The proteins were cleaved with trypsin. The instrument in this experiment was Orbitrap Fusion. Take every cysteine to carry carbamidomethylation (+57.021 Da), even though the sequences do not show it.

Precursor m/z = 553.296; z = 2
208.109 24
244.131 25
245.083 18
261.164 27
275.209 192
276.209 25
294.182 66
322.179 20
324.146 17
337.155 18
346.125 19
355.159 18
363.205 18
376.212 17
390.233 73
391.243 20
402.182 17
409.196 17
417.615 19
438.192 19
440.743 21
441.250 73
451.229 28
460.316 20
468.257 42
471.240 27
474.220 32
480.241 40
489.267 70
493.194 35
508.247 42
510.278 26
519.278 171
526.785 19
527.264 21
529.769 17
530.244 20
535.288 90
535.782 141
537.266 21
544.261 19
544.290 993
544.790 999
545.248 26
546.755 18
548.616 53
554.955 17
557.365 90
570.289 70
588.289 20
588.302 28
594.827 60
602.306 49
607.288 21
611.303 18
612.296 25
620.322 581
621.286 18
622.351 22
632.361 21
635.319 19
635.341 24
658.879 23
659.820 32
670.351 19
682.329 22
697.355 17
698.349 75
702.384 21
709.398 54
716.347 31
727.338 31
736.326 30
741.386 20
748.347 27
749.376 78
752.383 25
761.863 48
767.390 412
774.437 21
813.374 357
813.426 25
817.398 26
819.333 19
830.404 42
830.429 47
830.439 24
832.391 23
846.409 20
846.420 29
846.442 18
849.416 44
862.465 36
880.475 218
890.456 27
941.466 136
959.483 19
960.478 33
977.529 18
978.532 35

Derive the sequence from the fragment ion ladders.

The precursor ion at m/z 553.296 carries charge 2+, so its neutral mass is 1104.577 Da.

The y series is read from the C-terminus and starts from water plus a proton (19.018):
y2 275.209: +256.191 = a gap consistent with K + K
y3 390.233: +115.024 = D
y4 519.278: +129.045 = E
y5 620.322: +101.044 = T
y6 767.390: +147.068 = F
y7 880.475: +113.085 = L/I
y8 977.529: +97.054 = P
The last y ion falls 128.06 short of MH+, which corresponds to Q

The b-ion series, read from the N-terminus, with a start of 1.007 (one proton):
b(n) 716.347: +715.340 = an open gap
b(n) 959.483: +243.136 = perhaps D + K, or R + S (order unknown)
From the final b ion to the whole peptide (MH+ minus water): 128.09 = K

Given the precursor mass, the b ion at 959.483 and the y ion at 275.209 break bonds that are 128.10 apart: K

The sequence assigned to this spectrum is QPLFTEDKK, and its computed mass is 1104.582 Da. The ladders do not distinguish L from I.

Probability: 0.99
Peak identities:
275.21 → y2
390.23 → y3
519.28 → y4
620.32 → y5
767.39 → y6
880.48 → y7
440.74 → y7(2+)
977.53 → y8
489.27 → y8(2+)
716.35 → b6
959.48 → b8
480.24 → b8(2+)
602.31 → y5-H2O
749.38 → y6-H2O
862.47 → y7-H2O
208.11 → b2-H2O
322.18 → b3-NH3
468.26 → b4-H2O
570.29 → b5-NH3
698.35 → b6-H2O
813.37 → b7-H2O
941.47 → b8-H2O
471.24 → b8-H2O(2+)
544.29 → prec-H2O(2+)
544.79 → prec-NH3(2+)
346.13 → internal TED
474.22 → internal TEDK
493.19 → internal FTED
588.30 → internal PLFTE